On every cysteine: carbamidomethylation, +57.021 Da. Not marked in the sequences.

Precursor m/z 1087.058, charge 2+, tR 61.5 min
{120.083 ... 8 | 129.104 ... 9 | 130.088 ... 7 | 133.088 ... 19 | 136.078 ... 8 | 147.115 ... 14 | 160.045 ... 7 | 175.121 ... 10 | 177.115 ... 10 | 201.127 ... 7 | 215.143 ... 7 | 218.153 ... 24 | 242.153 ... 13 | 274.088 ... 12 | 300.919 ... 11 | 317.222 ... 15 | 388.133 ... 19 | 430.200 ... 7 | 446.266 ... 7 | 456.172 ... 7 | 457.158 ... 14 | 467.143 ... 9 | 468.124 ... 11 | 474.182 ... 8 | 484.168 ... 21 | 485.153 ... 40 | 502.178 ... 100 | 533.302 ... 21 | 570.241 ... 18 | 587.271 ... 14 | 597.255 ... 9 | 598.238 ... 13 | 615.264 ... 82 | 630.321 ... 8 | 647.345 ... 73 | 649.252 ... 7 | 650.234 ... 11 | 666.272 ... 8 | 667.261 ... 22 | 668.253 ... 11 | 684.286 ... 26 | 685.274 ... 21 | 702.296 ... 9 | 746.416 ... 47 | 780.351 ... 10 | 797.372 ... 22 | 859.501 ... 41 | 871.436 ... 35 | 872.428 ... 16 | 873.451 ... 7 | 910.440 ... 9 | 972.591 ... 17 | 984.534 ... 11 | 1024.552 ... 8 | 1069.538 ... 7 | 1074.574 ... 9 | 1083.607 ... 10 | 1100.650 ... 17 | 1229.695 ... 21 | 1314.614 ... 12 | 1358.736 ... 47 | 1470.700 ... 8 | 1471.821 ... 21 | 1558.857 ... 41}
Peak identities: y1+ = 147.115, y2+ = 218.153, y3+ = 317.222, y4+ = 446.266, y5+ = 533.302, y6+ = 647.345, y7+ = 746.416, y8+ = 859.501, y9+ = 972.591, y10+ = 1100.650, y11+ = 1229.695, y12+ = 1358.736, y13+ = 1471.821, y14+ = 1558.857, b1+ = 160.045, b2+ = 274.088, b3+ = 388.133, b4+ = 502.178, b5+ = 615.264, b6+ = 702.296, b11+ = 1314.614, y1-H2O+ = 129.104, y1-NH3+ = 130.088, y2-NH3+ = 201.127, y6-NH3+ = 630.321, b4-H2O+ = 484.168, b4-NH3+ = 485.153, b5-H2O+ = 597.255, b5-NH3+ = 598.238, b6-H2O+ = 684.286, b6-NH3+ = 685.274, b7-H2O+ = 797.372, a4+ = 474.182, a5+ = 587.271, internal QL = 242.153, internal VNSE = 430.200
What it could be:
  [Formyl]-MNNNLSIEEQLLVNSEVAK | possible

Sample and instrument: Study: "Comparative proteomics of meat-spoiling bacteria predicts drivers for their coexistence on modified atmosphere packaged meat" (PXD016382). Protease: trypsin. The fragmentation method was HCD, and the measurements were made on Q Exactive HF-X.